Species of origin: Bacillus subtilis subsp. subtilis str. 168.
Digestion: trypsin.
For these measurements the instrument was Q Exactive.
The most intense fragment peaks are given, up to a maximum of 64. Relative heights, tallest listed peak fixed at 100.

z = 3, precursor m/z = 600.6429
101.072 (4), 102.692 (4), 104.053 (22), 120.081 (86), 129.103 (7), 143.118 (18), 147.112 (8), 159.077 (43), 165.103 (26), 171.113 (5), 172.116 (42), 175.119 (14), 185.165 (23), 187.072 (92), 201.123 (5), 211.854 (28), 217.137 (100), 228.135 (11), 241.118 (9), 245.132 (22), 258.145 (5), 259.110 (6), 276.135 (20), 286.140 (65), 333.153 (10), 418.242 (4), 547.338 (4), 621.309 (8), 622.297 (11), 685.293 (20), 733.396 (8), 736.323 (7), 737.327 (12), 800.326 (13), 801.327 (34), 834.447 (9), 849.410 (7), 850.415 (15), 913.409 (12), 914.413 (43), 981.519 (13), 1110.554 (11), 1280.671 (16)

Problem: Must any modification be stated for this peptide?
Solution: Negative.

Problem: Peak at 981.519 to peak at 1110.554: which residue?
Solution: Spacing 129.035 -> glutamate (E), residue mass 129.043.

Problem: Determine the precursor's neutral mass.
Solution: 1798.907 Da, which is the difference m/z − 1.00728 multiplied by 3.

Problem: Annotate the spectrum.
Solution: 147.112 -> y1 | 547.338 -> y4 | 733.396 -> y6 | 834.447 -> y7 | 981.519 -> y8 | 1110.554 -> y9 | 1280.671 -> y11 | 245.132 -> b2 | 129.103 -> y1-H2O | 217.137 -> a2 | 333.153 -> int(FQG) | 101.072 -> Q immonium | 104.053 -> M immonium | 120.081 -> F immonium

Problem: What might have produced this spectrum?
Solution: MIFQGIEFTGERPFK
Assignment confidence: secure

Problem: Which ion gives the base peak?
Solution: That's a2 at m/z 217.137, in other words the first 2 residues (MI), charge 1+, minus CO.

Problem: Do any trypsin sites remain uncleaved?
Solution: The peptide contains none.